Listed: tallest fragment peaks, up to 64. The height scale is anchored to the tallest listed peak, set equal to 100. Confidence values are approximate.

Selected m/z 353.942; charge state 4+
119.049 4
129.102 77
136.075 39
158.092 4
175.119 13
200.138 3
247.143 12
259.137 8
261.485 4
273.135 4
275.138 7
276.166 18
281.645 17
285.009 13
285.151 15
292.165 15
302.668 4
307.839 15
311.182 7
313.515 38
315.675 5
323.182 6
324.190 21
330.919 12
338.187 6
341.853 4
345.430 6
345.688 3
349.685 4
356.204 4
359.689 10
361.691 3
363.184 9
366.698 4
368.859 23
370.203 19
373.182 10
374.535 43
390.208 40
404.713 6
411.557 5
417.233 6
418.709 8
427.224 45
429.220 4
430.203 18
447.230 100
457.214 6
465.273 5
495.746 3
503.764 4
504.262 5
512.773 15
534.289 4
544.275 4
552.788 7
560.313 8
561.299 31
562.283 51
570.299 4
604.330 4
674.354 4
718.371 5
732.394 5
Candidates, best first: {"YKPGRHNLGNTR": "firm"}
Modified residues: none | Cleavages seen: 9 of 11
Fragment annotation: 136.075 -> immonium Y, 158.092 -> y1-NH3, 175.119 -> y1, 259.137 -> y2-NH3, 275.138 -> b2-NH3, 276.166 -> y2, 285.151 -> b7+++, 292.165 -> b2, 311.182 -> internal-PGR, 341.853 -> b9+++, 349.685 -> parent-NH3++++, 361.691 -> b6-NH3++, 370.203 -> b6++, 373.182 -> y3-NH3, 374.535 -> y10+++, 390.208 -> y3, 417.233 -> y11+++, 418.709 -> b7-NH3++, 427.224 -> b7++, 429.220 -> y4-H2O, 430.203 -> y4-NH3, 447.230 -> y4, 503.764 -> b9-NH3++, 504.262 -> y9-NH3++, 512.773 -> y9++, 552.788 -> y10-NH3++, 560.313 -> y5, 561.299 -> y10++, 562.283 -> internal-PGRHN, 674.354 -> y6

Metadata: Organism(s): Homo sapiens. Digestion enzyme: trypsin. Fragmentation = HCD.